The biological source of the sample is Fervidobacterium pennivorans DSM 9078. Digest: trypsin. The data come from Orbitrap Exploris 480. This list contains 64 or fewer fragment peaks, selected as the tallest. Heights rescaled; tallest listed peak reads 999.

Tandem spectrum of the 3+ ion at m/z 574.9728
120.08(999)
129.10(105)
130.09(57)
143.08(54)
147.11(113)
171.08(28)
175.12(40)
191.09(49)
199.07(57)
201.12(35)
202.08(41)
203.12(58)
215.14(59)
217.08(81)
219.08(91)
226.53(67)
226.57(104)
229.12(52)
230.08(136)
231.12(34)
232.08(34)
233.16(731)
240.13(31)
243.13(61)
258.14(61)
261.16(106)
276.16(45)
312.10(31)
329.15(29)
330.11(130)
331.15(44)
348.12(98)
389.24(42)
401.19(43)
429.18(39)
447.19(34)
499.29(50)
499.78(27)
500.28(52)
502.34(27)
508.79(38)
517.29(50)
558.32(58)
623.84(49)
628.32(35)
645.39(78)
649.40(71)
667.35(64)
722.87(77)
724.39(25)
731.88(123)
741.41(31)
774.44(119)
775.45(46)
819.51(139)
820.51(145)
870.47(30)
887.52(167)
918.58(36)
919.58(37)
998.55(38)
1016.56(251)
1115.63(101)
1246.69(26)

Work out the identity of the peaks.
y1 +K = 147.11; y2 +E = 276.16; y3 +L = 389.24; y4 +Q = 517.29; y5 +K = 645.39; y6 +E = 774.44; y7 +I = 887.52; y8 +E = 1016.56; y8++ = 508.79; y9 +V = 1115.63; y9++ = 558.32; y10 +M = 1246.69; y10++ = 623.84; y11++ +S = 667.35; y12++ +E = 731.88; b2 +FI = 261.16; b12++ = 724.39; y1-H2O = 129.10; y1-NH3 = 130.09; y2-H2O = 258.14; y4-H2O = 499.29; y4-NH3 = 500.28; y8-H2O = 998.55; y8-H2O++ = 499.78; y12-H2O++ = 722.87; a2 = 233.16; internal SM-CO = 191.09; internal ES-H2O = 199.07; internal VE-CO = 201.12; internal MV-CO = 203.12; internal IE-CO = 215.14; internal ES = 217.08; internal SM = 219.08; internal VE = 229.12; internal MV = 231.12; internal IE = 243.13; internal ESM-H2O = 330.11; internal ESM = 348.12; internal ESMV = 447.19; Imm-F = 120.08

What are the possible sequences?
FIESMVEIEKQLEK [99%]
Probably mixed in: NDVGIFIITR/2 at m/z 574.33, with y1 = 175.12; b2 = 230.08; b3 = 329.15; y4 = 502.34; y5 = 649.40; y7 = 819.51; y8 = 918.58